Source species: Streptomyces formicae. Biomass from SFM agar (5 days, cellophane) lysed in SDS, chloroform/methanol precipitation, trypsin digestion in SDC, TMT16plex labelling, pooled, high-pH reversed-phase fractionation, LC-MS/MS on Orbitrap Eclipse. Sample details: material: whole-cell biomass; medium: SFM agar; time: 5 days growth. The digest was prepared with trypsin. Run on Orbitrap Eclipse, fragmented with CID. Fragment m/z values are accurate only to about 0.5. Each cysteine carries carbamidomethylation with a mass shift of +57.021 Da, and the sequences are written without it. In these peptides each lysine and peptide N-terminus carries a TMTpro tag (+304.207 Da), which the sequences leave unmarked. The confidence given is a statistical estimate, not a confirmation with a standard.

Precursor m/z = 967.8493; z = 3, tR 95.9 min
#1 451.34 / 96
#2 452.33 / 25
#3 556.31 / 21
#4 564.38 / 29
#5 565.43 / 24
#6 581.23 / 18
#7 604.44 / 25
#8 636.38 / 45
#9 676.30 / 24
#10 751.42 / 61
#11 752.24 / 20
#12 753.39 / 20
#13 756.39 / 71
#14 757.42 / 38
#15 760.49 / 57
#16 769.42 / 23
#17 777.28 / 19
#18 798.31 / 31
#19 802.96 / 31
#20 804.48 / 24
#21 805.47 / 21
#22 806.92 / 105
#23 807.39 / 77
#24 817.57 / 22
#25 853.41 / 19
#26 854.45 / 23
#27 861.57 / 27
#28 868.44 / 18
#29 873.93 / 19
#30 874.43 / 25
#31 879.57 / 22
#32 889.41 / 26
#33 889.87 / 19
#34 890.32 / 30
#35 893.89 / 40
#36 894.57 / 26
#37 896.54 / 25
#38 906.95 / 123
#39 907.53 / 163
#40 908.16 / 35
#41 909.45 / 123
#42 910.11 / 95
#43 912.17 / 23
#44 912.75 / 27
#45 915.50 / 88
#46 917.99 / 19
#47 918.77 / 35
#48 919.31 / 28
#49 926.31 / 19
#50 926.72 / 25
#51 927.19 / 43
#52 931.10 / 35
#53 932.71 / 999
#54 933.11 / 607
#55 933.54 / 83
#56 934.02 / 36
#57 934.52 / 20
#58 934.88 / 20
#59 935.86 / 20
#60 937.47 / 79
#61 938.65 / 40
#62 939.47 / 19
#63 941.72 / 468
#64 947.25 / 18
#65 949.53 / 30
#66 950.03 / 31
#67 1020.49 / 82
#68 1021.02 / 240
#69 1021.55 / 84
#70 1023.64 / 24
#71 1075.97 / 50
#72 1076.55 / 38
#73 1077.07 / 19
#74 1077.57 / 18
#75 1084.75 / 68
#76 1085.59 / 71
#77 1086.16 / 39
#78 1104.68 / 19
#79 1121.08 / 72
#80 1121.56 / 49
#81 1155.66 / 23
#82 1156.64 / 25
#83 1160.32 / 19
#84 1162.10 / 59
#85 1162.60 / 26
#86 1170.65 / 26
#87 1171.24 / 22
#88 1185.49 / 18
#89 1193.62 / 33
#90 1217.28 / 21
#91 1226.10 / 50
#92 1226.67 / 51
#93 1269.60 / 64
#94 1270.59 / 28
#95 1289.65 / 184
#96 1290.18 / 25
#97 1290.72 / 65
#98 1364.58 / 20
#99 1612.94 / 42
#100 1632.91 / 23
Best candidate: SLVGVTDQGQPFVNAFWDGQK (99%)
Formula: C120[13C]14H203N29[15N]4O38; Calculated monoisotopic mass: 2900.5318 Da; Bond coverage: 13 of 20; From protein: Zinc metalloproteinase / aureolysin (KY5_6977c, A0A291QKM1); Position in protein: 409-429; Species: Streptomyces formicae; Cleavage: one end was not made by the enzyme; Order not fixed by the main ion series: S1-V3, D7-Q10, P11-V13
Peaks accounted for: 451.34: y1 | 636.38: y3 | 751.42: y4 | 937.47: y5 | 1155.66: y7 | 1269.60: y8 | 1612.94: y11 | 806.92: y11++ | 1021.02: y15++ | 1121.08: y17++ | 604.44: b3 | 760.49: b5 | 861.57: b6 | 1289.65: b10 | 1632.91: b13 | 909.45: b15++ | 1162.10: b19++ | 1226.10: b20++ | 452.33: y1 iso1 | 752.24: y4 iso1 | 938.65: y5 iso1 | 1270.59: y8 iso1